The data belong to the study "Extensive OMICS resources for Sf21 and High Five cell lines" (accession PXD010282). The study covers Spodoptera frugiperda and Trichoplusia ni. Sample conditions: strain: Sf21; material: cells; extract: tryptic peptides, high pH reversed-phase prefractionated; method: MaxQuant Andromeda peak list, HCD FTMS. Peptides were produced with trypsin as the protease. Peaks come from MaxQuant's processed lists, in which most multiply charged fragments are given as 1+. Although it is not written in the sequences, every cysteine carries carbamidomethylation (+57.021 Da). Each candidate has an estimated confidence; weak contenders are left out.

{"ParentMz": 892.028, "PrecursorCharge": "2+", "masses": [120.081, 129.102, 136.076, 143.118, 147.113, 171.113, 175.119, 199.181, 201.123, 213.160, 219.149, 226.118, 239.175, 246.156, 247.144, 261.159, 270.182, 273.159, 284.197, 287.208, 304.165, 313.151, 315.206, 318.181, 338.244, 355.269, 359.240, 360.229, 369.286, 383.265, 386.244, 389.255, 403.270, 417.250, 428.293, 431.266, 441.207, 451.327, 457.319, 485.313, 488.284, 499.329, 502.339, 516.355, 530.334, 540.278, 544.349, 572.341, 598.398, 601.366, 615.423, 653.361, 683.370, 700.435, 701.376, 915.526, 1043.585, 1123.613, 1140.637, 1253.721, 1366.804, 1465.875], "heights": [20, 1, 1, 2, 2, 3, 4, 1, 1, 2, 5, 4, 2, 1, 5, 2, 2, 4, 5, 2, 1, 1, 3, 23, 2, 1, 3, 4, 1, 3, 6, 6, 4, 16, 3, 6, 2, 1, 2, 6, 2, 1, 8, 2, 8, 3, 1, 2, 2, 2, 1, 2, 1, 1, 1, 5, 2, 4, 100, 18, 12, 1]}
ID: GLFVLLPQSQVIELAR
Estimated probability: 99%
PTMs: none | Molecular formula: C83H139N21O22 | Intensity explained: 79% | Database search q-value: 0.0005
Fragment ions: 120.081 F immonium, 143.118 a2, 171.113 b2, 175.119 y1, 213.160 internal VL, 219.149 internal FV-28, 226.118 internal PQ, 246.156 y2, 247.144 internal FV, 261.159 internal LF, 313.151 internal PQS, 318.181 b3, 359.240 y3, 360.229 internal LFV, 389.255 a4, 417.250 b4, 441.207 internal PQSQ, 488.284 y4, 502.339 a5, 530.334 b5, 540.278 internal PQSQV, 601.366 y5, 653.361 internal PQSQVI, 700.435 y6, 915.526 y8, 1043.585 y9, 1123.613 y10-17, 1140.637 y10, 1253.721 y11, 1366.804 y12, 1465.875 y13